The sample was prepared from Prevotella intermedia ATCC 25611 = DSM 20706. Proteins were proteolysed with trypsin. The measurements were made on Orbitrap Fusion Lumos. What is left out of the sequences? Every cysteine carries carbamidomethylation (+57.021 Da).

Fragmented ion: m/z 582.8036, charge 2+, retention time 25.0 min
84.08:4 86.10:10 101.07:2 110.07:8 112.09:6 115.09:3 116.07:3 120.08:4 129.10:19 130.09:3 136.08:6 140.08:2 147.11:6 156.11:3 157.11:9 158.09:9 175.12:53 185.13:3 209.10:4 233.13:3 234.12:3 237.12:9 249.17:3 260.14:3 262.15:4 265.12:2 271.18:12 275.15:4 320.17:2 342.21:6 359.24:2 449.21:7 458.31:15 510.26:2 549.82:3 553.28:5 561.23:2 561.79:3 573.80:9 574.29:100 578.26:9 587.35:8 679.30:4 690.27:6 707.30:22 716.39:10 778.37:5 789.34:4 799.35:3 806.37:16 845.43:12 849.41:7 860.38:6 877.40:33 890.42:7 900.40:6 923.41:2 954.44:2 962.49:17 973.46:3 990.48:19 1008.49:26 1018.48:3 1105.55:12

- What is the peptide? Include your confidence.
  RYEEEVALR, near certain

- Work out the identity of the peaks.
  86.10 imm(L/I), 112.09 imm(R-NH3), 136.08 imm(Y), 157.11 y1-H2O, 158.09 y1-NH3, 175.12 y1, 185.13 internal AL, 271.18 y2-NH3, 320.17 b2, 342.21 y3-NH3, 359.24 y3, 449.21 b3, 458.31 y4, 561.23 b4-NH3, 573.80 prec-H2O 2+, 574.29 prec-NH3 2+, 578.26 b4, 587.35 y5, 679.30 a5, 690.27 b5-NH3, 707.30 b5, 716.39 y6, 778.37 a6, 789.34 b6-NH3, 806.37 b6, 845.43 y7, 849.41 a7, 860.38 b7-NH3, 877.40 b7, 962.49 a8, 973.46 b8-NH3, 990.48 b8, 1008.49 y8

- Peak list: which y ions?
  y1, y3, y4, y5, y6, y7 and y8.

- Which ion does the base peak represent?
  The m/z 574.29 peak is prec-NH3 2+, meaning the whole peptide after loss of ammonia.